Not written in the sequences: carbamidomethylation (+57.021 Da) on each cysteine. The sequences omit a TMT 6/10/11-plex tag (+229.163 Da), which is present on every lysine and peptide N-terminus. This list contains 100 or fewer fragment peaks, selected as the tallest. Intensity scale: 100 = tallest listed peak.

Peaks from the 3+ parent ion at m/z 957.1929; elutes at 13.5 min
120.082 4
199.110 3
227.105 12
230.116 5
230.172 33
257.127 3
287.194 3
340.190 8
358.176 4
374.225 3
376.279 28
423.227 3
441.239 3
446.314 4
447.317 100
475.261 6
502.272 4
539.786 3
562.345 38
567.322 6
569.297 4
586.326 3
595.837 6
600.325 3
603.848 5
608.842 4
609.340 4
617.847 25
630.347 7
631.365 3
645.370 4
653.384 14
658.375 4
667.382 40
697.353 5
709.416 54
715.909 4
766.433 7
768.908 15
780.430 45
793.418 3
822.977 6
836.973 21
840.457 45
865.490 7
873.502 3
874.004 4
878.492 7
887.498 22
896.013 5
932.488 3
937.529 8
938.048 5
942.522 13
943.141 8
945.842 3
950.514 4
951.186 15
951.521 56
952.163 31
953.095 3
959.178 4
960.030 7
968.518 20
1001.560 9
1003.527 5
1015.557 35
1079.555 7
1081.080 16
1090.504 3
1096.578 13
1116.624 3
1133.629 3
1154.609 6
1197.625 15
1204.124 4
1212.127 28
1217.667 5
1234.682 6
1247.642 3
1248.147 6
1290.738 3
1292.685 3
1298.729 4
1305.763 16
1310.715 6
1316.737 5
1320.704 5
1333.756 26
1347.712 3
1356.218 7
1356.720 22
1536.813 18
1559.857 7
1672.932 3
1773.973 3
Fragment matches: 376.28 [y1] | 447.32 [y2] | 562.35 [y3] | 709.42 [y4] | 840.46 [y5] | 968.52 [y6] | 1096.58 [y7] | 1197.63 [y8] | 1310.72 [y9] | 1536.81 [y11] | 768.91 [y11^2] | 287.19 [b1] | 374.23 [b2] | 630.35 [b4] | 793.42 [b5] | 475.26 [b6^2] | 1133.63 [b8] | 567.32 [b8^2] | 1234.68 [b9] | 617.85 [b9^2] | 1333.76 [b10] | 667.38 [b10^2] | 715.91 [b11^2] | 1559.86 [b12] | 780.43 [b12^2] | 1672.93 [b13] | 836.97 [b13^2] | 1773.97 [b14] | 887.50 [b14^2] | 951.52 [b15^2] | 1015.56 [b16^2] | 1081.08 [b17^2] | 1154.61 [b18^2] | 1212.13 [b19^2] | 1247.64 [b20^2] | 950.51 [y6-H2O] | 1079.56 [y7-NH3] | 539.79 [y7-H2O^2] | 932.49 [b6-NH3] | 1003.53 [b7-NH3] | 502.27 [b7-NH3^2] | 1217.67 [b9-NH3] | 608.84 [b9-H2O^2] | 1316.74 [b10-NH3] | 658.38 [b10-H2O^2] | 878.49 [b14-H2O^2] | 942.52 [b15-H2O^2] | 1305.76 [a10] | 951.19 [precursor-H2O^3] | 199.11 [int PE-CO] | 227.11 [int PE] | 230.12 [int TQ] | 257.13 [int QQ] | 340.19 [int PEL] | 358.18 [int TQQ] | 441.24 [int PELT] | 569.30 [int PELTQ] | 697.35 [int PELTQQ] | 120.08 [imm F] | 230.17 [tag ion] | 609.34 [b9-H2O^2 iso1] | 1248.15 [b20^2 iso1]
Suggested sequence: GSQQYRALTVPELTQQMFDAK, 0.99
Mods: only the fixed ones
Calculated mass: 2868.5210 Da
Precursor error: +12.5 ppm
Intensity explained: 81%
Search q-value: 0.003
Precursor neutral mass: 2868.557 Da
Residues the ladder does not order: A7-L8

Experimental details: The specimen is from Sus scrofa. Digestion was done with trypsin. Setup: LTQ Orbitrap Velos, HCD.